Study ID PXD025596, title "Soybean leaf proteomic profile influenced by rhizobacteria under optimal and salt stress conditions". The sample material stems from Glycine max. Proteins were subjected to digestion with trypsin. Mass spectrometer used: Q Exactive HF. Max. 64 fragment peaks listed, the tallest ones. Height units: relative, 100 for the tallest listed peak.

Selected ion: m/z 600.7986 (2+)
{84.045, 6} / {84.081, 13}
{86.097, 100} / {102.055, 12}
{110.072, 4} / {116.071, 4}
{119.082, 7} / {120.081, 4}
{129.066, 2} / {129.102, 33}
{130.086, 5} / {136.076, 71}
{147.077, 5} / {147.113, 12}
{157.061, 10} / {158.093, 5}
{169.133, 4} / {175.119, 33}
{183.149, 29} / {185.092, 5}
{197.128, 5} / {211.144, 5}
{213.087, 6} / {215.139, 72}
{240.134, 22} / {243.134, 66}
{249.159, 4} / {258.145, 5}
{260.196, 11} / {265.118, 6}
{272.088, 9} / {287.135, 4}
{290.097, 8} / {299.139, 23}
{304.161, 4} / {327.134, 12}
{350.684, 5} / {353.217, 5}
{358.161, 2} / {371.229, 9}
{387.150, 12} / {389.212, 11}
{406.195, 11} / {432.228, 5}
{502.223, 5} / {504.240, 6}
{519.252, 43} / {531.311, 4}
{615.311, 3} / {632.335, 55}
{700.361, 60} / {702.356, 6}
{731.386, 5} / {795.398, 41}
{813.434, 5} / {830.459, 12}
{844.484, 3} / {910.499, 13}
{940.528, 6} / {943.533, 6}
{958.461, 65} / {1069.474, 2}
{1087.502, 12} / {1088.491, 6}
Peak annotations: 84.045 (imm. E-H2O), 86.097 (imm. L/I), 102.055 (imm. E), 136.076 (imm. Y), 158.093 (y1-NH3), 175.119 (y1), 215.139 (a2), 243.134 (b2), 287.135 (y2-NH3), 299.139 (int. YY-CO), 304.161 (y2), 327.134 (int. YY), 406.195 (b3), 502.223 (y4-NH3), 519.252 (y4), 615.311 (y5-NH3), 632.335 (y5), 795.398 (y6), 958.461 (y7), 1087.502 (y8)
Match: LEYYLSQER (prob. 99%)
Modified residues: none
Error: +0.3 ppm
Intensity explained: 61%
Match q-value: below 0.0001